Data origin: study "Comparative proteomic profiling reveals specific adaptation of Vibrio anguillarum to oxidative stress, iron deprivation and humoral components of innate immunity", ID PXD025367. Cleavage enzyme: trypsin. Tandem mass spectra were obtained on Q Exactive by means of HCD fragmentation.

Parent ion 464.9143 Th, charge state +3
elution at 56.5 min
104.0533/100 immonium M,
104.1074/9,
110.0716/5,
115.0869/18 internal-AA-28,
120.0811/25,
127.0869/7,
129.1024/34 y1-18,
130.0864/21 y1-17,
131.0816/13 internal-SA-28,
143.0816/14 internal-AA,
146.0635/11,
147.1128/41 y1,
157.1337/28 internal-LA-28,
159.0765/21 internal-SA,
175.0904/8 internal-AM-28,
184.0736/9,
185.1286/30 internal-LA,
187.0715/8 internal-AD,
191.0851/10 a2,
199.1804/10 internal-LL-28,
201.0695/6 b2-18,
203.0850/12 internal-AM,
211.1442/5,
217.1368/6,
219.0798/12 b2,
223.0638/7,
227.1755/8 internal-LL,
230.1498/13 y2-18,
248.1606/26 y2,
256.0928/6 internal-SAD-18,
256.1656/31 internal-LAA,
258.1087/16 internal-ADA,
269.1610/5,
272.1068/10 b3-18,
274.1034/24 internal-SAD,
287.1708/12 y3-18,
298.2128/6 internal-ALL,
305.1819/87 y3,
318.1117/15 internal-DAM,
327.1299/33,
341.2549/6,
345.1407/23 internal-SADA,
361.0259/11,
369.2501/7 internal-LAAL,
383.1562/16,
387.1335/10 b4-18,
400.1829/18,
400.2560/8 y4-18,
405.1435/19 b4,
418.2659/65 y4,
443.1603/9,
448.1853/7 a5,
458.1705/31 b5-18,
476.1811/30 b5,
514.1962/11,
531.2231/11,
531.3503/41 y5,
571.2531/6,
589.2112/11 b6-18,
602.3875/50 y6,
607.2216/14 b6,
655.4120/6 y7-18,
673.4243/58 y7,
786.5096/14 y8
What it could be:
1) MSADAMLAALLGTK [0.99]
Calculated mass: 1391.7153 Da | Error: +4.2 ppm | Bonds covered: 11 of 13 | Precursor neutral mass: 1391.721 Da | Stretches of unproven order: M1-S2, A3-D4